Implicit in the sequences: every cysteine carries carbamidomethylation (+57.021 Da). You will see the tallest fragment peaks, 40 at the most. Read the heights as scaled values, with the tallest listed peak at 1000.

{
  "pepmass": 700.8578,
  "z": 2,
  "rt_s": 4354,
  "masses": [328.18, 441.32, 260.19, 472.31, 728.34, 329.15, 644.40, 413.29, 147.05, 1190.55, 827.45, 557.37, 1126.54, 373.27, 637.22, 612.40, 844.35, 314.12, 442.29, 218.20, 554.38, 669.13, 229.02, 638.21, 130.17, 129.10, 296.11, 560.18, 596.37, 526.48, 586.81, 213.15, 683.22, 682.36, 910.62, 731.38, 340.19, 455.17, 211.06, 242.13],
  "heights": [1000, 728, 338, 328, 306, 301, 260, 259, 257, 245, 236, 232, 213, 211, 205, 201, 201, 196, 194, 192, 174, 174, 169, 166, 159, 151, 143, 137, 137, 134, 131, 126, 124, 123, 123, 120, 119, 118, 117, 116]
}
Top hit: LPSEM(+15.99)VGNPLEAK (confident)
Modified residues: oxidation on M5
Formula: C60H101N15O21S
Monoisotopic mass: 1399.7017 Da
Precursor error: -0.5 ppm
Backbone bonds with an ion: 7 of 12
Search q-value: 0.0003
Residues whose order the peaks leave open: S3-M5, G7-N8, P9-E11
Labelled peaks: {"129.10": "y1-H2O", "147.05": "y1", "211.06": "b2", "218.20": "y2", "557.37": "y5", "586.81": "y11-H2O²⁺", "644.40": "y12²⁺", "728.34": "y7", "827.45": "y8", "844.35": "b8", "1190.55": "y11"}

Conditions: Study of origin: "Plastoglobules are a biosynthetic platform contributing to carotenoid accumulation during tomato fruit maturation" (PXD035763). Sample: Solanum lycopersicum. Sample conditions: strain: Micro-Tom; material: fruit plastoglobules. Proteolytic enzyme: trypsin. The mass spectrometer was Orbitrap Exploris 480. Expect fragment mass errors of up to 0.5 m/z.